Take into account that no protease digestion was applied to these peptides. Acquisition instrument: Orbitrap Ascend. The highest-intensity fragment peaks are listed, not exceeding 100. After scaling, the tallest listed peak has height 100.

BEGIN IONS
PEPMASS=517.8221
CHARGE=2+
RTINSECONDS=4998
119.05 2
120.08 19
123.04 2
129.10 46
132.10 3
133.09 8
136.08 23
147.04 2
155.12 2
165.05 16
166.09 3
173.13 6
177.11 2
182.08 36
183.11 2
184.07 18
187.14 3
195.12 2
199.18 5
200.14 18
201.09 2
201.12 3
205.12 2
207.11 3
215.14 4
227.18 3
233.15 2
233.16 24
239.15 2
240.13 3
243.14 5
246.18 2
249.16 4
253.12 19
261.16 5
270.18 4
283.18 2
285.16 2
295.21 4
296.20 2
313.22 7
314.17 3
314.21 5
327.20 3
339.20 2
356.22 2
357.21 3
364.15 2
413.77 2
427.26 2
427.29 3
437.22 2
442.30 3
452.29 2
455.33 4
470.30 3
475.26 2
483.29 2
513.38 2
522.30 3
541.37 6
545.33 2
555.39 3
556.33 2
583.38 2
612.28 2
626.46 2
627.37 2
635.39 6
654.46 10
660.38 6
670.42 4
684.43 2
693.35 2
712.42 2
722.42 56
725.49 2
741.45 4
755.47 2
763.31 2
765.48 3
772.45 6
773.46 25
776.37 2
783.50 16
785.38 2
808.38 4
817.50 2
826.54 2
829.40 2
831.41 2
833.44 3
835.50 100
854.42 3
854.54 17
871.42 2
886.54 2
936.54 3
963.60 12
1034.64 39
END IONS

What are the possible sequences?
  KALSRLISF	probable
  KALSLRISF	unlikely
Two adjacent residues could be the other way round.

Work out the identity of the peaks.
y7 = 835.50 | y6 = 722.42 | precursor = 1034.64 | imm F = 120.08 | y2 = 253.12 | b2 = 200.14 | b3 = 313.22 | y5 = 635.39 | internal LIS = 314.21 | b3-H2O = 295.21 | y1 = 166.09 | b2-NH3 = 183.11 | b3-NH3 = 296.20 | y7-H2O = 817.50
Probably mixed in: VKSLLLEAY, charge 2, m/z 518.31; its peaks: y1 = 182.08 | b5 = 541.37 | b6 = 654.46 | b7 = 783.50 | b8 = 854.54 | y8 = 936.54